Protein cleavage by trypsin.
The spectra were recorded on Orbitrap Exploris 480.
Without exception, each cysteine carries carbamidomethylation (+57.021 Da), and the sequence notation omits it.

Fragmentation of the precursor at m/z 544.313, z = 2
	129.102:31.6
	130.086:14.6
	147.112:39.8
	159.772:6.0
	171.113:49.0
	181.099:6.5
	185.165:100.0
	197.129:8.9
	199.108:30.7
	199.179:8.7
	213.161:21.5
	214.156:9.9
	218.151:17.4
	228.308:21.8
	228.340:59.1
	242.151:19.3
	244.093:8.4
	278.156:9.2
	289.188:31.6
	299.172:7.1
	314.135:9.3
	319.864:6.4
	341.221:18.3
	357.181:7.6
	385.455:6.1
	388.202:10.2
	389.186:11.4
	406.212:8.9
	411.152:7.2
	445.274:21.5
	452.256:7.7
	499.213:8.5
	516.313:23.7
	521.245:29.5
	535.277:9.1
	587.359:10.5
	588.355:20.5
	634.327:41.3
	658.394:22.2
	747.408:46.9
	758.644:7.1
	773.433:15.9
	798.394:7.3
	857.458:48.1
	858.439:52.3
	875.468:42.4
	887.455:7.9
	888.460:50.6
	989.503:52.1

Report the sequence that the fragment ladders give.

Precursor neutral mass is 1086.611 Da (m/z 544.313, charge state 2+).

Series: y; read from: C-terminus; start: water plus a proton (19.018):
y1 147.112: +128.094 = K
y2 278.156: +131.044 = M
y3 406.212: +128.056 = Q
y4 521.245: +115.033 = D
y5 634.327: +113.082 = L/I
y6 747.408: +113.081 = L/I
y7 875.468: +128.060 = Q
Last y ion to MH+: 212.15 = tentatively L/I + V, order unknown

Reading from the N-terminal end, the b series starts at a proton (1.007):
b2 213.161: +212.154 = tentatively L/I + V, order unknown
b3 341.221: +128.060 = Q

The steps fix [212.154]QLLDQMK, where a mass stands for residues that they leave open. Read L as L or I.

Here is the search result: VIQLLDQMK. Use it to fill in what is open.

VI weighs 212.152, for the gap of 212.154.
The whole peptide comes to 1086.611 Da, against 1086.611 measured.

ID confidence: 99%
Peak identities: a2 at 185.165, y7-NH3 at 858.439, y7-H2O at 857.458, y6 at 747.408, y7 at 875.468, y5 at 634.327, y1 at 147.112, y1-H2O at 129.102, y4 at 521.245, b2 at 213.161, int(IQ) at 242.151, b3 at 341.221, y1-NH3 at 130.086, y3-NH3 at 389.186, y3-H2O at 388.202, int(IQ-CO) at 214.156, y2 at 278.156, y3 at 406.212, int(DQ) at 244.093, int(LDQ) at 357.181